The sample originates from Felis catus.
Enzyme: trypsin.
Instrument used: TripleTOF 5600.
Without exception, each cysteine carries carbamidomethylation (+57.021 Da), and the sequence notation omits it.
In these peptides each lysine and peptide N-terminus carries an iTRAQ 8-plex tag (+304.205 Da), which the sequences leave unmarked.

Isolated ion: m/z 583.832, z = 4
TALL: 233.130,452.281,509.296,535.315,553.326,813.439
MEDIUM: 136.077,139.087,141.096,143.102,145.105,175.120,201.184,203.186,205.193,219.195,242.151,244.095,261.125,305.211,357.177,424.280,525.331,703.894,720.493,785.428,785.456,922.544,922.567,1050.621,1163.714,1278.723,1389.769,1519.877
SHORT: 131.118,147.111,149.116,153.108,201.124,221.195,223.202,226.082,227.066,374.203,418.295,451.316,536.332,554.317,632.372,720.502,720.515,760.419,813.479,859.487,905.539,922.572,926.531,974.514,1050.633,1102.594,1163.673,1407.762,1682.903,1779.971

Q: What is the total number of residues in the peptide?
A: The peptide has 14 residues.

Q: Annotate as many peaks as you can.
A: 175.120 -> y_1, 720.502 -> y_3, 922.567 -> y_5, 1050.621 -> y_6, 1163.714 -> y_7, 1278.723 -> y_8, 703.894 -> y_9++, 1519.877 -> y_10, 1779.971 -> y_12, 452.281 -> b_1, 553.326 -> b_2, 813.439 -> b_4, 926.531 -> b_5, 905.539 -> y_5-NH3, 1389.769 -> y_9-NH3, 535.315 -> b_2-H2O, 632.372 -> b_3-H2O, 424.280 -> a_1, 525.331 -> a_2, 233.130 -> int PY-CO, 242.151 -> int LQ, 261.125 -> int PY, 357.177 -> int LQD, 136.077 -> immonium Y, 305.211 -> cleaved tag

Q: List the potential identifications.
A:
* FTPYLQDLQSDLKR (confidence 99%)

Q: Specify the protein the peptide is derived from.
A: SAM domain-containing protein (SAMD9L, A0ABI7WMZ1), residues 1258 to 1271.

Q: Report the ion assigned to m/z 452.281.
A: Identity of m/z 452.281: b_1 - the first residue (F), charge 1+.